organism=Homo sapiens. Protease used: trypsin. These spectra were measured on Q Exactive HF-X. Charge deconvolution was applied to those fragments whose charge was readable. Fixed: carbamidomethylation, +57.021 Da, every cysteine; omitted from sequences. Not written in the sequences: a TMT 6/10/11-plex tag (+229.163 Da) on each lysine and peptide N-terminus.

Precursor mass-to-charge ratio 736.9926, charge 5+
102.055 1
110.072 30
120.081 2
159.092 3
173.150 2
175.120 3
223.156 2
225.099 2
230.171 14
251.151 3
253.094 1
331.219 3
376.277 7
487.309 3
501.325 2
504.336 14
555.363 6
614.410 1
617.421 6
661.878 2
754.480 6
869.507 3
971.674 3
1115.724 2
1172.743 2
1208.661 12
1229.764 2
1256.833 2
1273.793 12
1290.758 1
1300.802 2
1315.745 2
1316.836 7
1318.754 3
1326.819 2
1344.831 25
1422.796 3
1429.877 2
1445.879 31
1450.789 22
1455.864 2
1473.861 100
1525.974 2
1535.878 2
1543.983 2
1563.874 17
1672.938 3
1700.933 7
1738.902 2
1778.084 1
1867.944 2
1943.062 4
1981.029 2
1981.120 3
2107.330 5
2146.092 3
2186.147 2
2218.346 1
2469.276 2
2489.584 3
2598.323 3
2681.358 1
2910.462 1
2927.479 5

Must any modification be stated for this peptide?
No modifications to list.

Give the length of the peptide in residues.
It contains 25 residues.

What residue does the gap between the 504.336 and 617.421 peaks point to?
A difference of 113.085 is observed; it matches leucine or isoleucine (L/I), residue mass 113.084.

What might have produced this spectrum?
TFEEKDIELHLESSSHQETLDHIQK - 0.99

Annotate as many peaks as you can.
102.06 (immonium E), 110.07 (immonium H), 120.08 (immonium F), 230.17 (cleaved tag), 331.22 (b1), 376.28 (y1), 487.31 (y2-17), 504.34 (y2), 617.42 (y3), 754.48 (y4), 869.51 (y5), 1208.66 (b6), 1422.80 (a8), 1450.79 (b8), 1535.88 (a9), 1563.87 (b9), 1672.94 (a10), 1700.93 (b10), 1738.90 (y13), 1867.94 (y14), 1943.06 (b12), 1981.03 (y15), 2186.15 (b15-18), 2469.28 (b17), 2598.32 (b18), 2681.36 (b19-18), 2910.46 (b21-17), 2927.48 (b21)

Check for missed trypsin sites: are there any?
1, C-terminal to K5.

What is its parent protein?
DBIRD complex subunit ZNF326 (ZNF326, Q5BKZ1), residues 321 to 345.

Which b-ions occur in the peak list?
b1, b6, b8, b9, b10, b12, b17, b18 and b21.

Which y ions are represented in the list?
y1, y2, y3, y4, y5, y13, y14 and y15.